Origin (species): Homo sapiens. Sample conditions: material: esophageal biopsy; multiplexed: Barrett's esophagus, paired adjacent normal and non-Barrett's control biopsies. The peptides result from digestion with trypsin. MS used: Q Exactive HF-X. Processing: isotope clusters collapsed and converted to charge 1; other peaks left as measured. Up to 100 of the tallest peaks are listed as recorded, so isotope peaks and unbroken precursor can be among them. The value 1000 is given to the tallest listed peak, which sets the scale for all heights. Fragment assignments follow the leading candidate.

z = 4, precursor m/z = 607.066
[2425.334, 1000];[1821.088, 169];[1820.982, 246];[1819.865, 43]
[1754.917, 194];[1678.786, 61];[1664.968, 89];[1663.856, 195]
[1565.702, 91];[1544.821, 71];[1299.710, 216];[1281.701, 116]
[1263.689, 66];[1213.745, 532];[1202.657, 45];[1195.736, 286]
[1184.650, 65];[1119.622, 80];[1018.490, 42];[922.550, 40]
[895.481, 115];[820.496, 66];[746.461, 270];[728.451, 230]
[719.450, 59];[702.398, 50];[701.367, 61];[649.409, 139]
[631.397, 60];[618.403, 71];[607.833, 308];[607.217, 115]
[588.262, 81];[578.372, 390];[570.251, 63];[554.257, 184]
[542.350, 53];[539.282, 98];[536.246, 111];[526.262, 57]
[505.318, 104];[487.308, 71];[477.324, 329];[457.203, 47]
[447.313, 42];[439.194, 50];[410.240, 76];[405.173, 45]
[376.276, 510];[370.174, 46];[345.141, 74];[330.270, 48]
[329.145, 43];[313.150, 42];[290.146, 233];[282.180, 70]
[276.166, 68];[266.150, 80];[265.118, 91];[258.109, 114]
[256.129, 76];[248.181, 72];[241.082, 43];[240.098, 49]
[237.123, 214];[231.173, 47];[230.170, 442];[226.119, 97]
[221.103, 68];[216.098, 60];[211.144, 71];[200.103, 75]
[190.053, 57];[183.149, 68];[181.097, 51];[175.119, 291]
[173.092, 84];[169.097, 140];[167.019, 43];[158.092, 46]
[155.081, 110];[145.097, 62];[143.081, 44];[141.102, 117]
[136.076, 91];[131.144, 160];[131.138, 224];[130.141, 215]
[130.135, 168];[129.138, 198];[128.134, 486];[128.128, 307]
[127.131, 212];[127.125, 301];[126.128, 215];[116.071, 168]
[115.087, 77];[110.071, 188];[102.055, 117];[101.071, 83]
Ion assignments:
376.276  y1
477.324  y2
578.372  y3
649.409  y4
746.461  y5
1202.657  y11
1299.710  y12
173.092  b2
588.262  b6
631.397  y4-H2O
728.451  y5-H2O
1184.650  y11-H2O
1281.701  y12-H2O
155.081  b2-H2O
226.119  b3-H2O
313.150  b4-H2O
570.251  b6-H2O
145.097  a2
216.098  int ASG
256.129  int PAS
266.150  int PPA
282.180  int PLA
329.145  int AQE
345.141  int SEQ
370.174  int PASGG
410.240  int QPLA
457.203  int PASGGS
539.282  int PLAQE
101.071  Q immonium
102.055  E immonium
230.170  whole tag
126.128  reporter
127.125  reporter
127.131  reporter
128.128  reporter
128.134  reporter
129.138  reporter
130.135  reporter
130.141  reporter
131.138  reporter
131.144  reporter
231.173  whole tag isotope
Proposed sequence: ATASEQPLAQEPPASGGSPATTK(tmt)
Estimated confidence: fairly confident
Modifications: a TMT 6/10/11-plex tag on K23; Chemical formula: C100[13C]4H170N27[15N]O38; Calculated mass: 2424.2335 Da; Share of listed intensity explained: 48%; Cleavages seen: 9 of 22; From protein: Ladinin-1 (LAD1, O00515); Position in protein: 284-306; Species: Homo sapiens; Precursor neutral mass: 2424.235 Da; Residues the ladder does not order: A1-T2, A3-Q6, P7-E11, P13-S18